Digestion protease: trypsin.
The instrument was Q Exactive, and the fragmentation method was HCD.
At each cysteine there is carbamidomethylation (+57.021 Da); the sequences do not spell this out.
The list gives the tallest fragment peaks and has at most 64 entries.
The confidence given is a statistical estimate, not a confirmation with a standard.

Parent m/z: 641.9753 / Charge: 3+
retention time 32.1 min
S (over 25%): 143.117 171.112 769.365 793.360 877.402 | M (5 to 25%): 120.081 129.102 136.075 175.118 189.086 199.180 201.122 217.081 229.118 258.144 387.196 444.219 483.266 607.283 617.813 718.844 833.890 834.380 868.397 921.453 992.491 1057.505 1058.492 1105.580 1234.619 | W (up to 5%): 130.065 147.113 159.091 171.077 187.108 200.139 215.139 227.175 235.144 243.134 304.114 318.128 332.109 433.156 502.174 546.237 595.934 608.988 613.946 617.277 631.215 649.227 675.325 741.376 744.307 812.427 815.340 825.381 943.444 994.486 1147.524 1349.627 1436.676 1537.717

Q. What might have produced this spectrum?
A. AVSETSDELAKWYGPDR (prob. 0.99)

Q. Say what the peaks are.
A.
* 136.08 = immonium Y
* 143.12 = a2+
* 159.09 = immonium W
* 171.08 = int. TS-H2O
* 171.11 = b2+
* 175.12 = y1+
* 187.11 = int. VS
* 189.09 = int. TS
* 200.14 = int. AK
* 215.14 = int. EL-CO
* 217.08 = int. SE
* 243.13 = int. EL
* 258.14 = b3+
* 304.11 = int. TSD
* 318.13 = int. SET
* 332.11 = int. SDE
* 387.20 = y3+
* 433.16 = int. ETSD
* 444.22 = y4+
* 607.28 = y5+
* 617.81 = y10++
* 675.33 = y11++
* 718.84 = y12++
* 769.37 = b14++
* 793.36 = y6+
* 825.38 = y14-NH3++
* 833.89 = y14++
* 868.40 = y15-H2O++
* 877.40 = y15++
* 921.45 = y7+
* 992.49 = y8+
* 1105.58 = y9+
* 1234.62 = y10+
* 1436.68 = y12+
* 1537.72 = b14+

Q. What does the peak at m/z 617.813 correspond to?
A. The peak at m/z 617.813 comes from y10++, that is, the last 10 residues (ELAKWYGPDR), charge 2+.